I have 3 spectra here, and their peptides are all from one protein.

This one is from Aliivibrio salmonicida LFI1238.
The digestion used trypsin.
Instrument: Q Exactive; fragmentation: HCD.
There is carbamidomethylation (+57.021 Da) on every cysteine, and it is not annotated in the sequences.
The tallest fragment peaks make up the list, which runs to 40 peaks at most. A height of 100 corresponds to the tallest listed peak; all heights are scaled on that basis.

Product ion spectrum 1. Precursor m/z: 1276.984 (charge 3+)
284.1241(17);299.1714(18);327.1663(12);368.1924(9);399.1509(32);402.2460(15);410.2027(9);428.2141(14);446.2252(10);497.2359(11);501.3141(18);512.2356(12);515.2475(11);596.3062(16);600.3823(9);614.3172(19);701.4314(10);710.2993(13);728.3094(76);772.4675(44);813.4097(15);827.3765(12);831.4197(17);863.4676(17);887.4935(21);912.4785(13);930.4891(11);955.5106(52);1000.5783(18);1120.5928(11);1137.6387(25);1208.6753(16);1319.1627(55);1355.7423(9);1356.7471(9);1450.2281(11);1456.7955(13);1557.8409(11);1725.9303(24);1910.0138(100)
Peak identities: 402.2460 -> y3; 501.3141 -> y4; 600.3823 -> y5; 701.4314 -> y6; 772.4675 -> y7; 887.4935 -> y8; 1000.5783 -> y9; 1137.6387 -> y10; 1208.6753 -> y11; 1355.7423 -> y12; 1456.7955 -> y13; 1557.8409 -> y14; 1725.9303 -> y16; 863.4676 -> y16^2; 1910.0138 -> y18; 955.5106 -> y18^2; 1319.1627 -> y25^2; 1450.2281 -> y27^2; 446.2252 -> b5; 831.4197 -> b9; 930.4891 -> b10; 327.1663 -> b4-18; 428.2141 -> b5-18; 515.2475 -> b6-18; 614.3172 -> b7-18; 813.4097 -> b9-18; 912.4785 -> b10-18; 284.1241 -> PAD internal; 299.1714 -> VQA internal; 399.1509 -> PADD internal; 512.2356 -> PADDL internal; 1356.7471 -> y12 iso1
Assignment: SGSITSVQAVYVPADDLTDPSPATTFAHLDATVVLNR - 99%

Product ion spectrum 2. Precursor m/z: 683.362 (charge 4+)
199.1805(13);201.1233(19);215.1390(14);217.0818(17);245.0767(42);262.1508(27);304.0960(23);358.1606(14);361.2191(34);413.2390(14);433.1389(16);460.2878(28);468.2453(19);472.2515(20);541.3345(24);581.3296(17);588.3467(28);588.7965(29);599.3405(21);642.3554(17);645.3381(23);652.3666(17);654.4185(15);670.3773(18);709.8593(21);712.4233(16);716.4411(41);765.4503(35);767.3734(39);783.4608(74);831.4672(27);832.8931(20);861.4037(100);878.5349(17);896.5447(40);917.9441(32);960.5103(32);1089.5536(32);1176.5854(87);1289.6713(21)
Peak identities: 262.1508 -> y2; 361.2191 -> y3; 460.2878 -> y4; 588.3467 -> y5; 716.4411 -> y6; 831.4672 -> y7; 960.5103 -> y8; 1089.5536 -> y9; 1176.5854 -> y10; 588.7965 -> y10^2; 1289.6713 -> y11; 645.3381 -> y11^2; 709.8593 -> y12^2; 767.3734 -> y13^2; 832.8931 -> y14^2; 861.4037 -> y15^2; 917.9441 -> y16^2; 599.3405 -> b5; 712.4233 -> b6; 783.4608 -> b7; 896.5447 -> b8; 468.2453 -> b4-18; 581.3296 -> b5-18; 765.4503 -> b7-18; 878.5349 -> b8-18; 215.1390 -> a2; 201.1233 -> LS internal; 217.0818 -> SE internal; 245.0767 -> DE internal; 304.0960 -> GMD internal; 358.1606 -> DEL internal; 413.2390 -> DIIA internal; 433.1389 -> GMDE internal
Assignment: ELKDIIAILGMDELSEEDKQVVSR - 99%

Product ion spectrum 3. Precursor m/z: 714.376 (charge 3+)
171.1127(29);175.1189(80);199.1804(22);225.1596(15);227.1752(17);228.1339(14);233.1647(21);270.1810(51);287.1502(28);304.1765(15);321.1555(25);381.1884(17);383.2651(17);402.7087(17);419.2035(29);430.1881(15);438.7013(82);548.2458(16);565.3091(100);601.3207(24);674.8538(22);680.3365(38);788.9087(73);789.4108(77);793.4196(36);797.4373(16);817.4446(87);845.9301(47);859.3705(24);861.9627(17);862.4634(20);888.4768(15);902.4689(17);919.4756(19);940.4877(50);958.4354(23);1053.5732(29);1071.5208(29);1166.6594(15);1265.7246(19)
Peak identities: 175.1189 -> y1; 565.3091 -> y4; 680.3365 -> y5; 793.4196 -> y6; 940.4877 -> y7; 1053.5732 -> y8; 1166.6594 -> y9; 1265.7246 -> y10; 797.4373 -> y13^2; 861.9627 -> y14^2; 919.4756 -> y15^2; 304.1765 -> b2; 419.2035 -> b3; 548.2458 -> b4; 381.1884 -> b6^2; 438.7013 -> b7^2; 601.3207 -> b10^2; 674.8538 -> b11^2; 788.9087 -> b13^2; 845.9301 -> b14^2; 902.4689 -> b15^2; 321.1555 -> y2-17; 287.1502 -> b2-17; 859.3705 -> b7-17; 430.1881 -> b7-17^2; 958.4354 -> b8-17; 1071.5208 -> b9-17; 199.1804 -> LL-28 internal; 227.1752 -> LL internal; 228.1339 -> NI internal; 789.4108 -> b13^2 iso1; 862.4634 -> y14^2 iso1
Assignment: FRDEGRDVLLFIDNIYR - 99%

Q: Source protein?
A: ATP synthase subunit beta (atpD, B6EHG4).

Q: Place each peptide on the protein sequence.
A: FRDEGRDVLLFIDNIYR (238-254), SGSITSVQAVYVPADDLTDPSPATTFAHLDATVVLNR (295-331), ELKDIIAILGMDELSEEDKQVVSR (377-400).

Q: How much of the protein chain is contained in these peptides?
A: Coverage = 78/467 residues = 17%.